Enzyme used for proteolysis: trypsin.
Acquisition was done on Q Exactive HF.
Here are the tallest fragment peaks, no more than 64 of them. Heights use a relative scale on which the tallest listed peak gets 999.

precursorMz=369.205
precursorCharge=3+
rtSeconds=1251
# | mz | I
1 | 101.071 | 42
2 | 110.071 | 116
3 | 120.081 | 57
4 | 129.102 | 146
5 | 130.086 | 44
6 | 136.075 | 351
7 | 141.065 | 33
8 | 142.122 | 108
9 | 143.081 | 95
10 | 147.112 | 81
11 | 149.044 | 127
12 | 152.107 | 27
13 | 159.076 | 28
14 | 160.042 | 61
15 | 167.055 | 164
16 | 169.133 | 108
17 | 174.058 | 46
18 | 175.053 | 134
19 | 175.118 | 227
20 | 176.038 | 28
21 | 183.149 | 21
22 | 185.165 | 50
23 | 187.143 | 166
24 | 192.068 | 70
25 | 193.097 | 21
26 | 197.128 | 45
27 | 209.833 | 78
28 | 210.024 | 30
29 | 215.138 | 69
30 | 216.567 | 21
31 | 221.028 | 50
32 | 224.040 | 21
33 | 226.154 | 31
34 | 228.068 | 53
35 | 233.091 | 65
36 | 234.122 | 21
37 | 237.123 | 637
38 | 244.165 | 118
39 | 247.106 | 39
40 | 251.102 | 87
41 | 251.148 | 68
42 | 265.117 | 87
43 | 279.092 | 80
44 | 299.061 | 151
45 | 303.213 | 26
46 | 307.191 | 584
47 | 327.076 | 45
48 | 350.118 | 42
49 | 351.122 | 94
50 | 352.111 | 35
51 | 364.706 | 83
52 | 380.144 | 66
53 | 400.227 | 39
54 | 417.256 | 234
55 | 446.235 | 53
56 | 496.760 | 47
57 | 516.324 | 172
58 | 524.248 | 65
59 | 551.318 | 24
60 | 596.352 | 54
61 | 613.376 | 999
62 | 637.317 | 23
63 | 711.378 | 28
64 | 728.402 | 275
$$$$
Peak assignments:
136.075,Y immonium
175.118,y1
187.143,a2
197.128,b2-H2O
215.138,b2
237.123,int. TY-CO
247.106,int. TY-H2O
265.117,int. TY
303.213,y2
307.191,y5++
364.706,y6++
380.144,int. TYD
400.227,y3-NH3
417.256,y3
446.235,y7++
496.760,y8++
516.324,y4
596.352,y5-NH3
613.376,y5
711.378,y6-NH3
728.402,y6
Proposed sequence: ITYDPVNKR
Chance of being right: 99%
Not ruled out: n/a
Modifications: none | Chemical formula: C49H80N14O15 | Calculated monoisotopic mass: 1104.5928 Da | Backbone bonds with an ion: 8 of 8 | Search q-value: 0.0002 | Stretches of unproven order: none